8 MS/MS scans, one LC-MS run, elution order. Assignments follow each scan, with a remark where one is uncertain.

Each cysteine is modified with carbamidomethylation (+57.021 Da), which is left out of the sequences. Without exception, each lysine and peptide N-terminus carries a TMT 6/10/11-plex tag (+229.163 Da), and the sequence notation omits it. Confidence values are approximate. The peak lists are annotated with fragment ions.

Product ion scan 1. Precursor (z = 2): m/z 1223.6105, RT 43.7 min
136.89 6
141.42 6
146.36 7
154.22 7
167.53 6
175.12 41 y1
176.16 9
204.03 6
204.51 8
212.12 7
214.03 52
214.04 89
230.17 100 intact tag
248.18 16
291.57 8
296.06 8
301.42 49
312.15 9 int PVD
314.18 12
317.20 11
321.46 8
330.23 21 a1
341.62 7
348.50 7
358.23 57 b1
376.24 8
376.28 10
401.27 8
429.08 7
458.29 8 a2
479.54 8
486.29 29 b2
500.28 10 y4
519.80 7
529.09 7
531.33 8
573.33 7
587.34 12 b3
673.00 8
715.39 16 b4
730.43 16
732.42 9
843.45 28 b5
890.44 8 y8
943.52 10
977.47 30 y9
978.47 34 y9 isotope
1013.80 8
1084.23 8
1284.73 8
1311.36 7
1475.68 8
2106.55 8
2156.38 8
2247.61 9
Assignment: QQTQQVQ(deam)SPVDSATMSPVER - 60%; or QQTQQVQSPVDSATMSPVER picked at isotope +1 - 25%

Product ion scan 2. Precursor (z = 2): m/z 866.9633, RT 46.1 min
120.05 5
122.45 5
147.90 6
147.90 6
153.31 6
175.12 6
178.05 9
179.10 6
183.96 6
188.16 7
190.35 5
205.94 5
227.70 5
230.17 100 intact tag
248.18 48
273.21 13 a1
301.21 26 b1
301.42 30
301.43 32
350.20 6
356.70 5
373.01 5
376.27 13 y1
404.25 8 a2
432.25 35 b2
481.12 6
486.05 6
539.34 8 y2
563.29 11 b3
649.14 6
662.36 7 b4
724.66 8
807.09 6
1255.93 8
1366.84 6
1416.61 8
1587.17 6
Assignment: AMMVQTSSQYK picked at isotope +1 - 98%

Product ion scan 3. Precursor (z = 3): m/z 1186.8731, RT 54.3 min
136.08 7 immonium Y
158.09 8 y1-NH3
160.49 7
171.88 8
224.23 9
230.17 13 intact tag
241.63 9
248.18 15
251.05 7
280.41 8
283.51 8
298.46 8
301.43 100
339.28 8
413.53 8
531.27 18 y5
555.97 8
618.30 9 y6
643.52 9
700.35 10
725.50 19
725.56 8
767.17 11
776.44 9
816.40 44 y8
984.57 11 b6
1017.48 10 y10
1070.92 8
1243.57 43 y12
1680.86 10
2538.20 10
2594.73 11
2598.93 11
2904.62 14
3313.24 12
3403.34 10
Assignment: RVEELQYMGDESSANSSSDPESNPTSPMAGR picked at isotope +1 - 60%; or something unlisted - 40%

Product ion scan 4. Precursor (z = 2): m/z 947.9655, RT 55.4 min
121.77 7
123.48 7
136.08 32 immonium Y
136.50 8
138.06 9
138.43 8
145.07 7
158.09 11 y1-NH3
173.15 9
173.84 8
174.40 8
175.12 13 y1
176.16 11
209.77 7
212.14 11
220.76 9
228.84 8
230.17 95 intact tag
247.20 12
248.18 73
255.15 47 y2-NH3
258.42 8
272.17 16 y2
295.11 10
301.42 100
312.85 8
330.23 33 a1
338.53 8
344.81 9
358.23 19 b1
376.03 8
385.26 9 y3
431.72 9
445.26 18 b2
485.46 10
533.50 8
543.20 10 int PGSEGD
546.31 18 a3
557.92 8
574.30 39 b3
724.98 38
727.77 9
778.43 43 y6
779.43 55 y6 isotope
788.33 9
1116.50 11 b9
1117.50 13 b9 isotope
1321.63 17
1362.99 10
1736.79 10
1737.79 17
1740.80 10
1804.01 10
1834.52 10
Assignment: QSEPGSEGDYMVLPR picked at isotope +1 - 99%

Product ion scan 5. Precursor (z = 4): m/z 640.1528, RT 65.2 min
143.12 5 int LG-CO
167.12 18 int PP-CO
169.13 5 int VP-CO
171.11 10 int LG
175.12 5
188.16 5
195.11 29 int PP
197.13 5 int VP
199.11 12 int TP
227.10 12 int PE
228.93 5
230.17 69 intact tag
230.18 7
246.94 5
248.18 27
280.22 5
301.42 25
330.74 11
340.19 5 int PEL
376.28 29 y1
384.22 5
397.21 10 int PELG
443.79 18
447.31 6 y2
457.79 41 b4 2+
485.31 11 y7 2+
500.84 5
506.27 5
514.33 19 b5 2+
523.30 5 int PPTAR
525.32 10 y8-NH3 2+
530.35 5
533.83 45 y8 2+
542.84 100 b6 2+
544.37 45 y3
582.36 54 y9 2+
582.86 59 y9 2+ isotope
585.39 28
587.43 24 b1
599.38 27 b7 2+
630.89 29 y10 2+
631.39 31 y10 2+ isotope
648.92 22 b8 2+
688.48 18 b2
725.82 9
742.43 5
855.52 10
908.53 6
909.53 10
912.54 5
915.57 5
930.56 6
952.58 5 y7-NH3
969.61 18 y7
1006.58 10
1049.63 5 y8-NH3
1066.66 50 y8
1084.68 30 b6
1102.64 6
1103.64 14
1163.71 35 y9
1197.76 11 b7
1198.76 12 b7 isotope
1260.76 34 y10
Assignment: KTPELGIVPPPPTARPAK picked at isotope +1 - 99%

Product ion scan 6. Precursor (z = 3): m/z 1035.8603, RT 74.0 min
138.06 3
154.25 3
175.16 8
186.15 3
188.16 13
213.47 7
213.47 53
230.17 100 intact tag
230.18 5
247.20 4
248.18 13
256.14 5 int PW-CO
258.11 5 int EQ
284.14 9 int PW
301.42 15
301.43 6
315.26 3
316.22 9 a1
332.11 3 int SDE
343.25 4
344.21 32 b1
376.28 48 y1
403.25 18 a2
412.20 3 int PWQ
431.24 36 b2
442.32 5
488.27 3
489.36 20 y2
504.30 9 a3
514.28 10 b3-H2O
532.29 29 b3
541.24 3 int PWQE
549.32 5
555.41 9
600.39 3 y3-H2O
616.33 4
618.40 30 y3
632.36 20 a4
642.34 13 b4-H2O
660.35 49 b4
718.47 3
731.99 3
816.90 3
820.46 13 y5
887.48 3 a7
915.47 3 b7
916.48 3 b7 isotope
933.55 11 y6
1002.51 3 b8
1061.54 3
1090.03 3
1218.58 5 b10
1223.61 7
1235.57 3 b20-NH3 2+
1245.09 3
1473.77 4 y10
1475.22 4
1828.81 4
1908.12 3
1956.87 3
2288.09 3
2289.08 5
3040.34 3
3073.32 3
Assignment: NSTQPSASSEQERPWQEISDEIK picked at isotope +1 - 90%; or NSTQPSASSEQ(deam)ERPWQEISDEIK - 10%

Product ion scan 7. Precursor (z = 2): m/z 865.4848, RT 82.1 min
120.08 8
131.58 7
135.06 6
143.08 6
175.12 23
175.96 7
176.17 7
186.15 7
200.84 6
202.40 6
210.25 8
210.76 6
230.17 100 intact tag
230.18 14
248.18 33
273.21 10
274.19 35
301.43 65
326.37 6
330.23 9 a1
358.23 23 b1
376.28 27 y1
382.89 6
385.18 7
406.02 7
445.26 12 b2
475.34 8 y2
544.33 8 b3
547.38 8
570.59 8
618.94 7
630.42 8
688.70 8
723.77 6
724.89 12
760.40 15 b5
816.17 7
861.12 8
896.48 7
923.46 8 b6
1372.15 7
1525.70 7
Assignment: QSVTDYLM(ox)AVK picked at isotope +1 - 99%

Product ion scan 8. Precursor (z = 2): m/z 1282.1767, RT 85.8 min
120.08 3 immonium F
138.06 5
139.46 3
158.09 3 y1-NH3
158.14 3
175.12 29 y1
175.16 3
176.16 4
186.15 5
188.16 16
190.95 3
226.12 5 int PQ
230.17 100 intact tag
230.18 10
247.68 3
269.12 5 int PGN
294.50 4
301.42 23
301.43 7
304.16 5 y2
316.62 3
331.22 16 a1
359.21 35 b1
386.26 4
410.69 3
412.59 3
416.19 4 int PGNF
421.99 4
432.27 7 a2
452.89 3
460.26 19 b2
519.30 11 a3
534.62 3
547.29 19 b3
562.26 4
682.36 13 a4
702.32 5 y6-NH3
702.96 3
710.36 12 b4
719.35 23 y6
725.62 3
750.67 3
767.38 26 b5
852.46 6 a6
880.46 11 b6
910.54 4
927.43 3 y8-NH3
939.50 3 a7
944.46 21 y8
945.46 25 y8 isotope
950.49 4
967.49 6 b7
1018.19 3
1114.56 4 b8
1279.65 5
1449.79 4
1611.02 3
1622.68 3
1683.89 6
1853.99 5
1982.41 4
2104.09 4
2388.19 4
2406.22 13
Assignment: ETSYGLSFFKPQPGNFER picked at isotope +1 - 95%

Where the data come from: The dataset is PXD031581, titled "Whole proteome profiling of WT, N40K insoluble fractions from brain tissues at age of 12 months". Biological source: Mus musculus. Sample conditions: run type: fraction series; material: hippocampus; time: 12 months of age; extract: RIPA-insoluble fraction (8 M urea, 2% SDS); tmt mix: wild type and N40K transgenic; fraction: 25. Enzymatic digestion was performed using trypsin. Acquisition: HCD on Q Exactive HF.